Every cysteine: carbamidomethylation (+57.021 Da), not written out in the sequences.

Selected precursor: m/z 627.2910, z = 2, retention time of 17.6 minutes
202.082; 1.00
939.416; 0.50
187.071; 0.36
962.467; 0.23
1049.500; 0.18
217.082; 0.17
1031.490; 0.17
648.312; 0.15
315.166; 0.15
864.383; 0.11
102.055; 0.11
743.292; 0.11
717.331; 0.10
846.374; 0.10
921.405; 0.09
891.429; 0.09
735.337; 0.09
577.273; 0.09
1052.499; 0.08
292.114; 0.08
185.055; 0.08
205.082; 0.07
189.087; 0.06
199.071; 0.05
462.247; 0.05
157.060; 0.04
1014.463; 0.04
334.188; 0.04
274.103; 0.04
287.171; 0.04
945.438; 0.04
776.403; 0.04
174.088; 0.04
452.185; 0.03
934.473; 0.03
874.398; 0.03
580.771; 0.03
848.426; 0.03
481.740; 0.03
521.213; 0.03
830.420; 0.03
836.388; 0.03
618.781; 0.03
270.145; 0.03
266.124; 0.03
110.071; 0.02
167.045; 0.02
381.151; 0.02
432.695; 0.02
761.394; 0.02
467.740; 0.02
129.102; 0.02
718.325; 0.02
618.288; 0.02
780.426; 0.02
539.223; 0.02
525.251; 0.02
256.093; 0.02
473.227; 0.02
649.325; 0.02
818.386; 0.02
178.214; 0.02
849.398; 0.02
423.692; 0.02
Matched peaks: y2 +EG 205.082, y3 +S 292.114, y7 743.292, y9 +PV 939.416, y10 +L 1052.499, b2 +SN 202.082, b3 +L 315.166, b7 776.403, b8 +D 891.429, b9 +A 962.467, b9^2 481.740, b10 +S 1049.500, b10^2 525.251, y2-18 187.071, y3-18 274.103, y9-18 921.405, b2-17 185.055, b8-17 874.398, b9-17 945.438, b9-17^2 473.227, b10-18 1031.490, b11-18^2 580.771, a2 174.088, a3 287.171, a9 934.473, precursor-18^2 618.288, precursor-17^2 618.781, SE-28 internal 189.087, SE-18 internal 199.071, SE internal 217.082, HQ internal 266.124, PVH internal 334.188, HQD internal 381.151, HQDA internal 452.185, PVHQ internal 462.247, PVHQD internal 577.273, PVHQDA internal 648.312, imm. E 102.055, imm. H 110.071, PVHQDA internal M+1 649.325
Proposed sequence: SNLPVHQDASEG - 99%
Chemical formula: C51H80N16O21
Calculated monoisotopic mass: 1252.5684 Da
Backbone bonds with an ion: 7 of 11
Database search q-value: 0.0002
Neutral mass: 1252.567 Da
Order not fixed by the main ion series: S1-N2, P4-V5, H6-Q7, E11-G12

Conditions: Sample conditions: run type: standard; material: synthetic tryptic peptide pool. Recorded with HCD fragmentation (instrument: Orbitrap Fusion ETD). Sample: chemically synthesised peptides.